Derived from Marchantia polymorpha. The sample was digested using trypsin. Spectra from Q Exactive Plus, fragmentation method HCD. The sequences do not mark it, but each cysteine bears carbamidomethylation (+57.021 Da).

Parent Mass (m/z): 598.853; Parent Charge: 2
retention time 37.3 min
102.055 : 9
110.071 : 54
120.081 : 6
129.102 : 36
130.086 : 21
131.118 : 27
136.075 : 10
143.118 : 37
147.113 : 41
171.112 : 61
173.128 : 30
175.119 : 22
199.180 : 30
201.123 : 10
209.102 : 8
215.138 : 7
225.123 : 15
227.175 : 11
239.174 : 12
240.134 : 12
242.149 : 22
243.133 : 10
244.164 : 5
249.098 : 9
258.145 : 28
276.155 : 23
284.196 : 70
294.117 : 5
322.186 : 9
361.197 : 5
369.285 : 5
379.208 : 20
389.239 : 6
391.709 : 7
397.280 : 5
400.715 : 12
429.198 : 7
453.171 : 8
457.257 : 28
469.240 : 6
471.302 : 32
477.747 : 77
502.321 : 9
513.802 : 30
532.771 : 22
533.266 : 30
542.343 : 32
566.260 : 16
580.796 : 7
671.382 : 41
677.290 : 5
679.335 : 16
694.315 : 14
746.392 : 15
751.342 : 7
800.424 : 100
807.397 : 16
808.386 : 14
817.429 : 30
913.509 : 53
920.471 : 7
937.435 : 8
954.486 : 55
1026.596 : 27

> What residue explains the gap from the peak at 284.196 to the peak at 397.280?
The spacing comes out at 113.084. That corresponds to leucine or isoleucine (L/I), residue mass 113.084.

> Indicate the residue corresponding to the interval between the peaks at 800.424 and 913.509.
A difference of 113.085 is observed; it matches leucine or isoleucine (L/I), residue mass 113.084.

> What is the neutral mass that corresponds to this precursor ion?
The value is 1195.691 Da, the product of (m/z − 1.00728) and 2.

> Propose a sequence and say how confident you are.
AVLIEEAPAKR
Reliability: 0.99
Runners-up: none

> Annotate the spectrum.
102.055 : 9 immonium E
110.071 : 54 unassigned
120.081 : 6 unassigned
129.102 : 36 unassigned
130.086 : 21 unassigned
131.118 : 27 unassigned
136.075 : 10 unassigned
143.118 : 37 a2
147.113 : 41 unassigned
171.112 : 61 b2
173.128 : 30 unassigned
175.119 : 22 y1
199.180 : 30 unassigned
201.123 : 10 unassigned
209.102 : 8 unassigned
215.138 : 7 unassigned
225.123 : 15 unassigned
227.175 : 11 unassigned
239.174 : 12 unassigned
240.134 : 12 APA internal
242.149 : 22 unassigned
243.133 : 10 unassigned
244.164 : 5 unassigned
249.098 : 9 unassigned
258.145 : 28 unassigned
276.155 : 23 unassigned
284.196 : 70 b3
294.117 : 5 unassigned
322.186 : 9 unassigned
361.197 : 5 unassigned
369.285 : 5 a4
379.208 : 20 unassigned
389.239 : 6 unassigned
391.709 : 7 y7-H2O++
397.280 : 5 b4
400.715 : 12 y7++
429.198 : 7 unassigned
453.171 : 8 unassigned
457.257 : 28 y8++
469.240 : 6 unassigned
471.302 : 32 y4
477.747 : 77 unassigned
502.321 : 9 unassigned
513.802 : 30 y9++
532.771 : 22 unassigned
533.266 : 30 unassigned
542.343 : 32 y5
566.260 : 16 unassigned
580.796 : 7 unassigned
671.382 : 41 y6
677.290 : 5 unassigned
679.335 : 16 unassigned
694.315 : 14 unassigned
746.392 : 15 unassigned
751.342 : 7 unassigned
800.424 : 100 y7
807.397 : 16 unassigned
808.386 : 14 unassigned
817.429 : 30 unassigned
913.509 : 53 y8
920.471 : 7 unassigned
937.435 : 8 unassigned
954.486 : 55 unassigned
1026.596 : 27 y9
Apparently also in the isolation window: IQHAEDLIEK [z=2] - 147.113 y1 | 242.149 b2 | 276.155 y2 | 379.208 b3 | 389.239 y3 | 502.321 y4 | 694.315 b6 | 746.392 y6 | 807.397 b7 | 817.429 y7 | 954.486 y8